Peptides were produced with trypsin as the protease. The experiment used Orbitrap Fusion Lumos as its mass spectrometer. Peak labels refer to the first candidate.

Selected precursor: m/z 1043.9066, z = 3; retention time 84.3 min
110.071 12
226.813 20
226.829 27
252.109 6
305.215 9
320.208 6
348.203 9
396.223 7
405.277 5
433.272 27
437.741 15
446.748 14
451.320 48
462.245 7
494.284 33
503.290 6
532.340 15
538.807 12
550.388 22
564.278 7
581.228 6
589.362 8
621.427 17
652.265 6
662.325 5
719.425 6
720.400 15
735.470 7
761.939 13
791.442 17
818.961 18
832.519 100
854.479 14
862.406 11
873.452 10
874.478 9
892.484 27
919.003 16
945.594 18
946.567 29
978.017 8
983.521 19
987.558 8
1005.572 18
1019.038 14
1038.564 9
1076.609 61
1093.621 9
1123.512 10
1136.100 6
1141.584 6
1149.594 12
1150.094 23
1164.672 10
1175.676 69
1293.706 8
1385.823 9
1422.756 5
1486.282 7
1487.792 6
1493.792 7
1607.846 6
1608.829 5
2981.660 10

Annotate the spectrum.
{"y1 +K(tmtpro)": 451.32, "y2 +V": 550.39, "y3 +A": 621.43, "y4 +N": 735.47, "y5 +P": 832.52, "y6 +N": 946.57, "y7 +F": 1093.62, "y8 +A": 1164.67, "y9 +E": 1293.71, "y10 +E": 1422.76, "y11 +A": 1493.79, "y12 +N": 1607.85, "y15^2 +PIH": 978.02, "b1 +(tmtpro)-Q": 433.27, "b2 +V": 532.34, "b3 +G": 589.36, "b4 +M": 720.40, "b5 +A": 791.44, "b6 +T": 892.48, "b7 +L": 1005.57, "b8 +A": 1076.61, "b9 +V": 1175.68, "b11 +PI": 1385.82, "b12^2 +H": 761.94, "b13^2 +N": 818.96, "b14^2 +A": 854.48, "b15^2 +E": 919.00, "b16^2 +E": 983.52, "b17^2 +A": 1019.04, "b19^2 +FN": 1149.59, "y7-NH3^2": 538.81, "b6-H2O": 874.48, "b7-H2O": 987.56, "a1": 405.28, "int. HN": 252.11, "int. PIH": 348.20, "int. PIHN": 462.25, "int. PIHNAE": 662.33, "immonium H": 110.07, "whole tag": 305.22, "b19^2 iso1": 1150.09}

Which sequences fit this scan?
(tmtpro)-QVGMATLAVPIHNAEEAFNPNAVK(tmtpro)
Confidence: 99%

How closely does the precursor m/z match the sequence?
Using the theoretical m/z of 1043.9052, one obtains an error of +1.3 ppm.